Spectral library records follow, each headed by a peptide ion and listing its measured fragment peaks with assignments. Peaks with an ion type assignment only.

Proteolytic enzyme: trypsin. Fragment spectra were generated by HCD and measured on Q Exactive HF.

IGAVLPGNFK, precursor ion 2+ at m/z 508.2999
101.072 <9> = int(GA-CO)
120.081 <65> = F immonium
129.066 <11> = int(GA)
129.102 <15> = y1-H2O
130.086 <6> = y1-NH3
143.118 <40> = a2
147.113 <12> = y1
155.081 <8> = int(PG)
171.113 <72> = b2
214.155 <22> = a3
224.139 <11> = b3-H2O
228.134 <28> = int(GAV)
242.150 <56> = b3
269.124 <24> = int(PGN)
281.651 <5> = y5++
284.195 <6> = int(AVL)
294.180 <7> = y2
313.222 <23> = a4
341.218 <10> = b4
391.195 <5> = y3-NH3
408.222 <9> = y3
416.191 <11> = int(PGNF)
465.244 <7> = y4
545.273 <9> = y5-NH3
562.299 <100> = y5
675.382 <34> = y6
845.481 <7> = y8
902.507 <28> = y9
Match probability: 0.99

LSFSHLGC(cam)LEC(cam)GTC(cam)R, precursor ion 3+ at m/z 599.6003
102.055 <26> = E immonium
110.072 <44> = H immonium
120.081 <100> = F immonium
133.043 <20> = C(cam) immonium
173.129 <73> = a2
175.118 <25> = y1
201.124 <40> = b2
327.129 <17> = y5++
372.165 <12> = int(FSH)
493.218 <51> = y4
653.249 <79> = y5
681.784 <14> = y11++
764.282 <10> = y6-H2O
782.285 <33> = y6
798.839 <11> = y13++
842.360 <32> = y14++
895.375 <13> = y7
902.421 <32> = b8
1112.432 <44> = y9
1225.496 <27> = y10
Match probability: 0.99